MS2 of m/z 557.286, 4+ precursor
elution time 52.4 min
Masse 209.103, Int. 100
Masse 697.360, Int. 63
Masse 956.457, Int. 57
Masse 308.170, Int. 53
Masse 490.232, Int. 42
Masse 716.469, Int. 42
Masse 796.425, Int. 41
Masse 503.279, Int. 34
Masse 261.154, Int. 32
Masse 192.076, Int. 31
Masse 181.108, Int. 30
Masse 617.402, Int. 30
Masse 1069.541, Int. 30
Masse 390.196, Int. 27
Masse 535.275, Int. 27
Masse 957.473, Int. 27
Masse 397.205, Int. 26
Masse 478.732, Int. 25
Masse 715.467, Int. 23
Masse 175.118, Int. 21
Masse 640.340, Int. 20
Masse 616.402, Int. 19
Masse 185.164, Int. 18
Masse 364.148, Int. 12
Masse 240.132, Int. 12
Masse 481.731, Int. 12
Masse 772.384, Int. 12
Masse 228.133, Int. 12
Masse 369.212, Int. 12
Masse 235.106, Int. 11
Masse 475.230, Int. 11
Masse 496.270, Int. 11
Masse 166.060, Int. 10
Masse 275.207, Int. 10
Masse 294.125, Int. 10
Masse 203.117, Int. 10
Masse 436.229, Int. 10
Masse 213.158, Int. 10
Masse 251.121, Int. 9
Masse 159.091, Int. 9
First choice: AHVQKVTDFMLC[Carbamidomethyl]VGHLEGGK, probability 0.99
Modified residues: carbamidomethylation on C12
Molecular formula: C97H156N28O28S2
Bonds covered: 11 of 19
Source protein: Kallikrein-1 (KLK1, P06870)
Protein's organism: Homo sapiens
Stretches of unproven order: A1-H2, K5-M10, G18-K20
Explained peaks:
b2: 209.103
y7: 697.360
y9: 956.457
b3: 308.170
y8: 796.425
y5: 503.279
y3: 261.154
a2: 181.108
y10: 1069.541
y4: 390.196
y10++: 535.275
y9++: 478.732
y6: 640.340
internal TDF: 364.148
internal VQ: 228.133
b4: 436.229

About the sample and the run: Biological source: Homo sapiens. Conditions of this sample: material: urine; method: MStern blot, Q Exactive, 75 min gradient, DDA. The peptides come from proteins digested with trypsin. Fragmentation | HCD.